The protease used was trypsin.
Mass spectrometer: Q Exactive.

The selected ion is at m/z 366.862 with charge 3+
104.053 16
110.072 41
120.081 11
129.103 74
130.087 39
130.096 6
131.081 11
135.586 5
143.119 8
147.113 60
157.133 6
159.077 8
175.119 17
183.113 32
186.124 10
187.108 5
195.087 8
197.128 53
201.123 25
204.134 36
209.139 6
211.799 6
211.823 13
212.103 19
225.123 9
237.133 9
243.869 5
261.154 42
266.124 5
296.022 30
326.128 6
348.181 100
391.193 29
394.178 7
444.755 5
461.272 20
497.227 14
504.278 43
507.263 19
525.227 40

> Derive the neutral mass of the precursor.
1097.564 Da = 3 × (m/z − 1.00728).

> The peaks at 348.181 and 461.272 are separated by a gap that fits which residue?
It works out to 113.091, which fits leucine or isoleucine (L/I) (residue mass 113.084).

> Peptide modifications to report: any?
No, none.

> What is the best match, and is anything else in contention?
MGHAGAIISGGK - 99%

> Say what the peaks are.
- immonium M, 104.053
- immonium H, 110.072
- y1-H2O, 129.103
- y1-NH3, 130.087
- y3^2, 131.081
- y1, 147.113
- int(IS-H2O), 183.113
- y2-H2O, 186.124
- y2-NH3, 187.108
- int(GH), 195.087
- int(IS), 201.123
- y2, 204.134
- y3, 261.154
- int(GHA), 266.124
- b3, 326.128
- y4, 348.181
- y5, 461.272
- a6, 497.227
- b6, 525.227

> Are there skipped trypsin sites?
No, none.

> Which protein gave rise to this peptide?
Succinate--CoA ligase [ADP-forming] subunit alpha (sucD, P80865), residues 245 to 256.

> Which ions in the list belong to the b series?
b3 and b6.

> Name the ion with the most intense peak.
The signal at m/z 348.181 is annotated y4: the last 4 residues (SGGK), charge 1+.